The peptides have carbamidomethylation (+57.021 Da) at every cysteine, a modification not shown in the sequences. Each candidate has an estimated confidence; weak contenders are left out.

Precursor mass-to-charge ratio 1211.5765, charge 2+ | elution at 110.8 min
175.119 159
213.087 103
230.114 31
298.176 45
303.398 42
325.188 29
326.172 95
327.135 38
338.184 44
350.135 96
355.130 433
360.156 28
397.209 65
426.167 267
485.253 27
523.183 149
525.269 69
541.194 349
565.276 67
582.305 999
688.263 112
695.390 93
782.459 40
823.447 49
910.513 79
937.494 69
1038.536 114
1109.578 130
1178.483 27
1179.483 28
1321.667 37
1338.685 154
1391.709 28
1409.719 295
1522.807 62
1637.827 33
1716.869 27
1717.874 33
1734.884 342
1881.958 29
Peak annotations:
175.119	y1
213.087	internal PD
230.114	internal QT
326.172	internal PDI
327.135	a2
338.184	y2
350.135	internal YAD
355.130	b2
360.156	internal DFP
397.209	internal PDIA
426.167	b3
485.253	y3
523.183	b4-H2O
525.269	internal PDIAQ
541.194	b4
565.276	y4-NH3
582.305	y4
688.263	b5
695.390	y5
823.447	y6
937.494	y7
1038.536	y8
1109.578	y9
1321.667	y11-NH3
1338.685	y11
1391.709	y12-H2O
1409.719	y12
1522.807	y13
1637.827	y14
1716.869	y15-H2O
1717.874	y15-H2O M+1
1734.884	y15
1881.958	y16
Leading candidate: (fo)-YYADFPDIAQTATNQIPFYR
Certainty: likely
Precursor neutral mass: 2421.138 Da

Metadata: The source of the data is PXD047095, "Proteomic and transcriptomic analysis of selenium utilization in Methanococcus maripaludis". In terms of species, the sample is from Methanococcus maripaludis. Sample conditions: strain: JJ (DSM 2067); genome: CP026606; material: cells; medium: McSe medium. Digestion protease: trypsin. Note that the data were acquired on Q Exactive with HCD fragmentation.